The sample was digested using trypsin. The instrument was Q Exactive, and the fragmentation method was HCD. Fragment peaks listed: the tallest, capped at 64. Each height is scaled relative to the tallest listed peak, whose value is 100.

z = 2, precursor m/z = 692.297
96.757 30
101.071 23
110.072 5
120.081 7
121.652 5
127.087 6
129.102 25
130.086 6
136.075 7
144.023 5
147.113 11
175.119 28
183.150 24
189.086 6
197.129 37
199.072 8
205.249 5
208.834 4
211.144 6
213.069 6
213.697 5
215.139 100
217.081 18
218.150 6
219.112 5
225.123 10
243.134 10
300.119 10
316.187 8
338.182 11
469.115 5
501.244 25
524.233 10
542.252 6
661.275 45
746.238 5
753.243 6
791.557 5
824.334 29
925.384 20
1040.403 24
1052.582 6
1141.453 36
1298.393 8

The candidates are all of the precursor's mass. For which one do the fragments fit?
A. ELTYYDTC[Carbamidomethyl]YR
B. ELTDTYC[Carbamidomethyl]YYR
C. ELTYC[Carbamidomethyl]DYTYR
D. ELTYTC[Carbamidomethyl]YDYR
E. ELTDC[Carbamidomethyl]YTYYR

B, ELTDTYC[Carbamidomethyl]YYR. How many b and y ions does each candidate match? 5 for A, 9 for B, 5 for C, 5 for D and 7 for E.

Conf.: near certain
What each peak is:
  136.08 immonium Y
  175.12 y1
  189.09 internal TD-CO
  199.07 internal TD-H2O
  215.14 a2
  217.08 internal TD
  225.12 b2-H2O
  243.13 b2
  316.19 a3
  338.18 y2
  501.24 y3
  542.25 b5-H2O
  661.28 y4
  824.33 y5
  925.38 y6
  1040.40 y7
  1141.45 y8